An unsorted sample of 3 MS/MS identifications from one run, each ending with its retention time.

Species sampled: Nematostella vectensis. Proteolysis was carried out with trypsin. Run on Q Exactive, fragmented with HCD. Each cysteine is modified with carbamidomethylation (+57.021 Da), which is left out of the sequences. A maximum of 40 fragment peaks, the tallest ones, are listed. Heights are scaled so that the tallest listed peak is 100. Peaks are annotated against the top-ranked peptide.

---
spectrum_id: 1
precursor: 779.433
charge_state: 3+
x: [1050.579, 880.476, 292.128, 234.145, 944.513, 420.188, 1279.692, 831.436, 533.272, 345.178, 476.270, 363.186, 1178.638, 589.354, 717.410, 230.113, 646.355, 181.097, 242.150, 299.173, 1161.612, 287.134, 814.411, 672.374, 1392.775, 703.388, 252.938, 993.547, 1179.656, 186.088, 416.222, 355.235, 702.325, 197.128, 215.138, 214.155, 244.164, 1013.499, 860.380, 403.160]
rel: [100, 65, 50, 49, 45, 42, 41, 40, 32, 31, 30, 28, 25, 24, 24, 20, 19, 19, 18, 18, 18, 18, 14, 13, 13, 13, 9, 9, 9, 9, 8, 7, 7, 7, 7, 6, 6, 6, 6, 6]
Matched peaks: 234.145 [y2] | 363.186 [y3] | 476.270 [y4] | 589.354 [y5] | 717.410 [y6] | 880.476 [y7] | 993.547 [y8] | 1050.579 [y9] | 1178.638 [y10] | 1279.692 [y11] | 1392.775 [y12] | 292.128 [b2] | 420.188 [b3] | 533.272 [b4] | 646.355 [b5] | 831.436 [b7] | 944.513 [b8] | 345.178 [y3-H2O] | 1161.612 [y10-NH3] | 403.160 [b3-NH3] | 814.411 [b7-NH3] | 186.088 [internal QG] | 197.128 [internal IT-H2O] | 214.155 [internal QI-CO] | 215.138 [internal IT] | 230.113 [internal TQ] | 242.150 [internal QI] | 287.134 [internal TQG] | 299.173 [internal IQG] | 355.235 [internal QII]
Call: YQQIIQGLITQGLYQLLESK
Reliability: firm, 99%
Elution time: 158.6 minutes

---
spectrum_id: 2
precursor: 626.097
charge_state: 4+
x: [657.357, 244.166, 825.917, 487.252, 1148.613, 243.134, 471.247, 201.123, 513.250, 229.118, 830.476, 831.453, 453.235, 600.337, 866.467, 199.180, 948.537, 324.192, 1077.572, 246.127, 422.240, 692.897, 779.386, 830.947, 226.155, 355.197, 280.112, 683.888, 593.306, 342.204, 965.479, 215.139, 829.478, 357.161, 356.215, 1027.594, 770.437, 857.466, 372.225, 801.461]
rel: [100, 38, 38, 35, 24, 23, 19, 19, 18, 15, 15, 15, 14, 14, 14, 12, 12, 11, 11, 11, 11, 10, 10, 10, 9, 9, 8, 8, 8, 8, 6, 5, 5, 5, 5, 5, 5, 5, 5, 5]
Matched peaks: 244.166 [y2] | 372.225 [y3] | 487.252 [y4] | 600.337 [y5] | 657.357 [y6] | 770.437 [y7] | 229.118 [b2] | 342.204 [b3] | 471.247 [b4] | 692.897 [b12 2+] | 830.947 [b14 2+] | 866.467 [b15 2+] | 226.155 [y2-H2O] | 355.197 [y3-NH3] | 324.192 [b3-H2O] | 453.235 [b4-H2O] | 1027.594 [b9-H2O] | 683.888 [b12-H2O 2+] | 857.466 [b15-H2O 2+] | 201.123 [a2] | 215.139 [internal IE-CO] | 243.134 [internal IE] | 356.215 [internal IEL] | 831.453 [b14 2+ M+1]
Call: EVIELPVKHPELFEALGIDQPK
Reliability: firm, 99%
Elution time: 109.3 minutes

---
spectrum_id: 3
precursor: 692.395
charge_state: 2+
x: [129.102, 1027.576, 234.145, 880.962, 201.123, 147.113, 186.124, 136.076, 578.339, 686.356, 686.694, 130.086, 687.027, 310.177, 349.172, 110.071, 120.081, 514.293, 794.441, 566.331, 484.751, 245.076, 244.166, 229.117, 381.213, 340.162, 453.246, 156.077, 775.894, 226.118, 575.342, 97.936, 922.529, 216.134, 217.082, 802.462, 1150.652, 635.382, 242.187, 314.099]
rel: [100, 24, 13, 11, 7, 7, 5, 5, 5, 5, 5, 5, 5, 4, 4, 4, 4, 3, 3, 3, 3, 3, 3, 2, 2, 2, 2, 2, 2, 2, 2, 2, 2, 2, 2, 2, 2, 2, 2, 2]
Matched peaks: 147.113 [y1] | 234.145 [y2] | 349.172 [y3] | 575.342 [y5] | 802.462 [y7] | 1027.576 [y9] | 514.293 [y9 2+] | 578.339 [y10 2+] | 229.117 [b2] | 922.529 [b8] | 1150.652 [b10] | 129.102 [y1-H2O] | 130.086 [y1-NH3] | 216.134 [y2-H2O] | 201.123 [a2] | 340.162 [internal PQN] | 453.246 [internal PQNL] | 566.331 [internal PQNLL]
Call: DLKPQNLLIDSK
Reliability: firm, 99%
Elution time: 77.7 minutes